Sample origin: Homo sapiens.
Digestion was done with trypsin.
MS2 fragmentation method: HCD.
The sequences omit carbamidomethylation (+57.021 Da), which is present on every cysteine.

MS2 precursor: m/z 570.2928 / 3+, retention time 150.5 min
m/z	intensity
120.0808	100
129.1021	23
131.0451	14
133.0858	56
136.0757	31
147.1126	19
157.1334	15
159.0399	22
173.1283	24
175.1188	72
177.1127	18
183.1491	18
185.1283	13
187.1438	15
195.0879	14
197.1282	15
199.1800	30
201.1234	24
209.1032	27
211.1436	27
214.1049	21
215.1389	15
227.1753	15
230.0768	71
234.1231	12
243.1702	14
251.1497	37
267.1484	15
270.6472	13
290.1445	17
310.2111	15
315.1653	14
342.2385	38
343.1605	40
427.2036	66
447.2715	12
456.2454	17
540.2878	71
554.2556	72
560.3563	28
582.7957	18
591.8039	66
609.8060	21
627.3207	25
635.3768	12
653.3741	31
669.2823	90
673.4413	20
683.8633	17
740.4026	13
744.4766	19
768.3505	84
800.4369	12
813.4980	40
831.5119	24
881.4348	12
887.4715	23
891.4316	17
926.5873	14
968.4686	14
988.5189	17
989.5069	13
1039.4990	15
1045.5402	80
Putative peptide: [Carbamyl]-DALLAHGTSFLLHDR (prob. 99%)
Modifications: carbamylation on the N-terminus | Chemical formula: C75H117N23O23 | Precursor error: -7.4 ppm | Explained intensity: 54% | Source protein: DNA-directed RNA polymerase I subunit RPA2 (POLR1B, Q9H9Y6) | Protein positions: 1043-1057 | Taxon: Homo sapiens | Precursor neutral mass: 1707.857 Da
Marked peaks:
175.1188,y1+
290.1445,y2+
427.2036,y3+
214.1049,y3++
540.2878,y4+
270.6472,y4++
653.3741,y5+
800.4369,y6+
887.4715,y7+
988.5189,y8+
1045.5402,y9+
591.8039,y10++
627.3207,y11++
683.8633,y12++
740.4026,y13++
159.0399,b1+
230.0768,b2+
343.1605,b3+
456.2454,b4+
582.7957,y10-H2O++
891.4316,b9-H2O+
131.0451,a1+
315.1653,a3+
157.1334,int AL-CO
185.1283,int AL
195.0879,int HG
199.1800,int LL-CO
209.1032,int AH
227.1753,int LL
251.1497,int LH
120.0808,imm. F